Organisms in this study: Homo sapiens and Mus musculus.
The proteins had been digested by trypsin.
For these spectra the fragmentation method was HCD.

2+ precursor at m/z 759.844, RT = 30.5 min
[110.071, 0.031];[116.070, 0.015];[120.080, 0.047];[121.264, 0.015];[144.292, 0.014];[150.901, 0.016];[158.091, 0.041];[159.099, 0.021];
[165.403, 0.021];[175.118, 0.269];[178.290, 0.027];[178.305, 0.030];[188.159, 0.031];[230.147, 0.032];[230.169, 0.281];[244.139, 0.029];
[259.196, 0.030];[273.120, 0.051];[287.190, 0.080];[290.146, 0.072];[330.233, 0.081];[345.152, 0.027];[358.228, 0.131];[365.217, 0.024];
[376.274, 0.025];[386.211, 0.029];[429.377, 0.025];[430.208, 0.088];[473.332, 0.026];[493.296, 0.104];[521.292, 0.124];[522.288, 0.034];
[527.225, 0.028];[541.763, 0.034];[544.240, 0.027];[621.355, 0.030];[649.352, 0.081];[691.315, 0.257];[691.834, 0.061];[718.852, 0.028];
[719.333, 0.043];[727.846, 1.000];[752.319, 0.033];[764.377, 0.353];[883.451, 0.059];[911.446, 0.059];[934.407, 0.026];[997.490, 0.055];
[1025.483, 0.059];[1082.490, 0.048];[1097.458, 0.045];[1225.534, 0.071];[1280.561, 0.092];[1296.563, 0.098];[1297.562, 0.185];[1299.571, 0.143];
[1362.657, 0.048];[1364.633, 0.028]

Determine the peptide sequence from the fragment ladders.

The precursor ion (m/z 759.844, charge 2+) has a neutral mass of 1517.673 Da.

Series: b; read from: N-terminus; start: a proton (1.007):
b1 287.190: +286.183 = G with the terminal +229.16
b2 358.228: +71.038 = A
b3 521.292: +163.064 = Y
b4 649.352: +128.060 = Q
b5 764.377: +115.025 = D
b6 911.446: +147.069 = F
b7 1025.483: +114.037 = N
Whole peptide (MH+, less water) minus the last b ion: 475.19 = residues left unassigned

That gives [TMT6plex]-GAYQDFN<475.19>; these steps do not settle the rest.

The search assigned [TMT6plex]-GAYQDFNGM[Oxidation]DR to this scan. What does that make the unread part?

475.19 Da is GM[Oxidation]DR, whose residues add up to 475.185.
The peptide's calculated mass is 1517.677 Da.

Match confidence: 99%
Assignments: 727.846 is precursor-CH4SO^2, 764.377 is b5, 230.169 is whole tag, 175.118 is y1, 691.315 is y6-CH4SO, 358.228 is b2, 521.292 is b3, 493.296 is a3, 649.352 is b4, 330.233 is a2, 287.190 is b1, 290.146 is y2, 1025.483 is b7, 883.451 is a6, 911.446 is b6, 997.490 is a7, 273.120 is y2-NH3, 120.080 is Imm-F, 1097.458 is y9-CH4SO, 158.091 is y1-NH3, 621.355 is a4, 259.196 is a1